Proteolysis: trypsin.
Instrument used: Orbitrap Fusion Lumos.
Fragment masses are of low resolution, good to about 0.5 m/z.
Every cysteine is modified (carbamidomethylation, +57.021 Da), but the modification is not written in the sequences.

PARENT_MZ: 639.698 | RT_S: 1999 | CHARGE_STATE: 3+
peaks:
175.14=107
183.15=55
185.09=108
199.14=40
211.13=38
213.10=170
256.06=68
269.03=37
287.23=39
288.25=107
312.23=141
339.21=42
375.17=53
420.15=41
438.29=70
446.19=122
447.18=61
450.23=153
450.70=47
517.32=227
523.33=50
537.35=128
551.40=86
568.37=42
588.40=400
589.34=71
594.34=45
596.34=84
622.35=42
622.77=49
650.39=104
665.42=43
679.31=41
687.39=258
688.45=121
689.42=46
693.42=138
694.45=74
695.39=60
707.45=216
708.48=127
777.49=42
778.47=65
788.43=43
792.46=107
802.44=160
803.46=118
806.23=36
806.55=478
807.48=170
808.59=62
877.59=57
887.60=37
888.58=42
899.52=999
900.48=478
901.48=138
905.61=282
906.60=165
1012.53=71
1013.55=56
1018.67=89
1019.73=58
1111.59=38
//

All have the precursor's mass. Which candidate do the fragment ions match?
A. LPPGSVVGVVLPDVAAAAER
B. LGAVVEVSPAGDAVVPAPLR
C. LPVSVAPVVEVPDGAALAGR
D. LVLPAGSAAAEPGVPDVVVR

Candidate A, LPPGSVVGVVLPDVAAAAER.

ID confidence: very strong, 99%
Explained peaks:
mz,ion
899.52,y(9)
806.55,b(9)
900.48,y(9) 13C
588.40,y(6)
905.61,b(10)
687.39,y(7)
517.32,y(5)
707.45,b(8)
906.60,b(10) 13C
802.44,y(8)
450.23,y(9)^2
708.48,b(8) 13C
446.19,y(4)
688.45,y(7) 13C
175.14,y(1)
650.39,b(7)
1018.67,b(11)
551.40,b(6)
1012.53,y(10)
589.34,y(6) 13C
1019.73,b(11) 13C
1013.55,y(10) 13C
375.17,y(3)
523.33,a(6)
665.42,b(14)^2
788.43,b(9)-H2O
287.23,y(2)-NH3
211.13,b(2)
1111.59,y(11)
887.60,b(10)-H2O